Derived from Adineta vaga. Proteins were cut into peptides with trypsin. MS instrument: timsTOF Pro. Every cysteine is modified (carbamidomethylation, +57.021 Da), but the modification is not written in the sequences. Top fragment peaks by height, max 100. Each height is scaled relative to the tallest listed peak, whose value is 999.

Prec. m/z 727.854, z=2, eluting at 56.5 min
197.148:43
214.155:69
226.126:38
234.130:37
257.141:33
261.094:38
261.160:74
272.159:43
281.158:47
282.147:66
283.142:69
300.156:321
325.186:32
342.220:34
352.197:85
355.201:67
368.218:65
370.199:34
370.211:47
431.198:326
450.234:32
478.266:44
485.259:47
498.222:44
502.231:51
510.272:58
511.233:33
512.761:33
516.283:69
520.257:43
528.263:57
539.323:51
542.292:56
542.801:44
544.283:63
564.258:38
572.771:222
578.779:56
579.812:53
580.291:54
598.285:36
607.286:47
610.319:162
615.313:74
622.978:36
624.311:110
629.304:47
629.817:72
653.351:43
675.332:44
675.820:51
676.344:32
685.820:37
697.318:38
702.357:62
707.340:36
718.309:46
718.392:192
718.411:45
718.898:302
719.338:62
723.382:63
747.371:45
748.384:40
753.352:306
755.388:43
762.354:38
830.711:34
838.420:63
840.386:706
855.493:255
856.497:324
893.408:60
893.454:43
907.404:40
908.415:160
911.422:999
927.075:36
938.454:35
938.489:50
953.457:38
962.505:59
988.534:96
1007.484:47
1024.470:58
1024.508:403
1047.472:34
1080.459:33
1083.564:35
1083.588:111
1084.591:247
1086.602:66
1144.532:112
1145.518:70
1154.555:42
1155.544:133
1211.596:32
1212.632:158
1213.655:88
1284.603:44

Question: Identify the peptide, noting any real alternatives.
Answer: GLEMIASENFTSR (confidence 0.99)

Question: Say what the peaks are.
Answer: 272.159 a3, 282.147 b3-H2O, 300.156 b3, 431.198 b4, 510.272 y4, 512.761 y9^2, 516.283 a5, 544.283 b5, 607.286 y5-NH3, 615.313 b6, 624.311 y5, 702.357 b7, 719.338 parent-NH3^2, 753.352 y6, 840.386 y7, 893.408 y8-H2O, 911.422 y8, 1007.484 y9-NH3, 1024.508 y9, 1155.544 y10, 1284.603 y11

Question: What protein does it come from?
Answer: Serine hydroxymethyltransferase (EDS130_LOCUS27501, A0A815H137, Adineta ricciae), residues 53 to 65; it is shared, with other genes numbering 16.